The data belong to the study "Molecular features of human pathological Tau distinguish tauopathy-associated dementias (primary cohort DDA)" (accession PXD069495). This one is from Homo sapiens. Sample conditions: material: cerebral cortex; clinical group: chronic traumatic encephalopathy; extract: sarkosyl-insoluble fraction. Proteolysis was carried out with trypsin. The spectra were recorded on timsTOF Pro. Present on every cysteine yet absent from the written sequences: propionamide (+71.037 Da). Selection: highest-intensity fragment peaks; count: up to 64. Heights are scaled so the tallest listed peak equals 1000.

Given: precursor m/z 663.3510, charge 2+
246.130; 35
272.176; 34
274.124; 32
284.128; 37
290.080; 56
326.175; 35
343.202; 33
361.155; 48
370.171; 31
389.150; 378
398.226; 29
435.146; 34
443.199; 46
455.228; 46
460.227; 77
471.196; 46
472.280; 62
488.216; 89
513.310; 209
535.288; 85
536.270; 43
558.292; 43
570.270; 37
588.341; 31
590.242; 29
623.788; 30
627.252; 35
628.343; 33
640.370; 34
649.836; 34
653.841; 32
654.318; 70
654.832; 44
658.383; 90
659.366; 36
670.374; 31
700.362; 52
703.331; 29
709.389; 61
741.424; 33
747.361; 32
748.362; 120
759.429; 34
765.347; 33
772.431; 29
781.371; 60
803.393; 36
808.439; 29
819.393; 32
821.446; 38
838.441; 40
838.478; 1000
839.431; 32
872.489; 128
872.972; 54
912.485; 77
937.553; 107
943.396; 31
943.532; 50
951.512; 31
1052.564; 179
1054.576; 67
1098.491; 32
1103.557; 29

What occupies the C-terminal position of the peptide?
Residue: arginine (R).

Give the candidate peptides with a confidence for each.
VCDVPLDQLPR (99%)

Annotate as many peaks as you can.
y7: 838.478
b3: 389.150
y4: 513.310
y9: 1052.564
y8: 937.553
b4: 488.216
internal CD: 290.080
a3: 361.155
precursor-NH3++: 654.832
y7-NH3: 821.446
a2: 246.130
y2: 272.176
y5: 628.343
y6: 741.424
b2: 274.124

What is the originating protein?
Bisphosphoglycerate mutase (BPGM, P07738), residues 144 to 154.

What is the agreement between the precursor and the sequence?
By calculation the m/z is 663.3477, which means an error of +4.9 ppm.